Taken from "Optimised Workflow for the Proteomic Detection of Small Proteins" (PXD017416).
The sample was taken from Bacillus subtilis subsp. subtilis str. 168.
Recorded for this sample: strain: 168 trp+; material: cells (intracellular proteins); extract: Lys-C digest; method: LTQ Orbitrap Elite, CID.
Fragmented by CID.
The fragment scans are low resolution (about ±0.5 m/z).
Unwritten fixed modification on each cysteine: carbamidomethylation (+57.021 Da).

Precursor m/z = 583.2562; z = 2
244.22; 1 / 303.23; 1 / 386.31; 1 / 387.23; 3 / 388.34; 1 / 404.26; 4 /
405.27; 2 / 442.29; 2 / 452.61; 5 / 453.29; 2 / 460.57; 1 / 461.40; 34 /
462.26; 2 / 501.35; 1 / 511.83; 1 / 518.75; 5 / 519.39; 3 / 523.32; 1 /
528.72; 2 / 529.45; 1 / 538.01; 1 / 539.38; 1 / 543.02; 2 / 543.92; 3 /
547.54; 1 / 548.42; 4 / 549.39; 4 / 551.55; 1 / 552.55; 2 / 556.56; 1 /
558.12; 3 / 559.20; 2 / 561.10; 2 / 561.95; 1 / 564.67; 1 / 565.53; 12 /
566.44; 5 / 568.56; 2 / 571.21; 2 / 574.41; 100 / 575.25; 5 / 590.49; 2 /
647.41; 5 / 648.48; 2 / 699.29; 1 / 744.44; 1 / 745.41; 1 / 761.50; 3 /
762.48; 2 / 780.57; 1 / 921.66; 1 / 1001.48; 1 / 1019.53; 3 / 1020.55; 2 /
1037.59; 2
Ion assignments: y3 (404.26), y7++ (461.40), y8++ (518.75), b5-H2O (558.12), precursor-H2O++ (574.41), y5 (647.41), y5 isotope (648.48), y6 (761.50)
Top hit: EDCNGWTRK (prob. 99%)
Modified residues: only the fixed ones
Matched intensity: 61%
Backbone bonds with an ion: 5 of 8
Organism: Bacillus subtilis
Residues the ladder does not order: G5-W6, T7-K9